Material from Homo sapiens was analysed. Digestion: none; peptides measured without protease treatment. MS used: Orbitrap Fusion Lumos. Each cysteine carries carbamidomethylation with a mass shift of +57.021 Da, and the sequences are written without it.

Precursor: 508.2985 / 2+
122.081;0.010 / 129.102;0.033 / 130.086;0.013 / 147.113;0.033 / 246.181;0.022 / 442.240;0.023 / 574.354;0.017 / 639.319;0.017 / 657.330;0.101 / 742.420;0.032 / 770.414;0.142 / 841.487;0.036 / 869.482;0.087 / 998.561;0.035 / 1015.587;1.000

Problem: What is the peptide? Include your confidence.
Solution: RLGDSQLVK
Estimated confidence: almost certain, 99%
Close rivals: n/a

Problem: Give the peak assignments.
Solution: 129.102 y_1-H2O; 130.086 y_1-NH3; 147.113 y_1; 246.181 y_2; 442.240 b_4; 574.354 y_5; 639.319 b_6-H2O; 657.330 b_6; 742.420 a_7; 770.414 b_7; 841.487 a_8; 869.482 b_8; 1015.587 parent

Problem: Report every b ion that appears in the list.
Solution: b4, b6, b7 and b8.

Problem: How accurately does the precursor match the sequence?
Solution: The calculated m/z comes out at 508.2984, for an error of +0.2 ppm.

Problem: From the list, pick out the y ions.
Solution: y1, y2 and y5.

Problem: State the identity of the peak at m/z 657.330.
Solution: m/z 657.330 is labelled b_6, which refers to the first 6 residues (RLGDSQ), charge 1+.